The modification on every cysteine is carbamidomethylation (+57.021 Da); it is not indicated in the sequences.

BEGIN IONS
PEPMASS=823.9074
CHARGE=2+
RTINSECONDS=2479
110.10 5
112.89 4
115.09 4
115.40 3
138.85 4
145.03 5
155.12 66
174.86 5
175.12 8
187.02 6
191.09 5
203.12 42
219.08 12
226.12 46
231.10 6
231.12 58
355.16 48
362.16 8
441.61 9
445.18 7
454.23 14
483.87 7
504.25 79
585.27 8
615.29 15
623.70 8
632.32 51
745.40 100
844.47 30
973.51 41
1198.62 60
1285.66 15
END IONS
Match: VMMSPQEVLQGGSQR
Estimated confidence: 99%
Could also be: none
Modified residues: none
Error: +5.2 ppm
Bonds covered: 9 of 14
Source protein: Upstream stimulatory factor 1 (USF1, P22415)
Location: 162-176
Protein's organism: Homo sapiens
Order not shown by the fragments: V1-M2, P5-Q6, G11-Q14
Fragment matches:
175.12: y1
504.25: y5
632.32: y6
745.40: y7
844.47: y8
973.51: y9
1198.62: y11
1285.66: y12
231.12: b2
362.16: b3
615.29: y6-NH3
203.12: a2
191.09: int MS-CO
219.08: int MS
226.12: int PQ
355.16: int PQE
454.23: int PQEV

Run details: The sample under study is from Homo sapiens. Ions fragmented via HCD.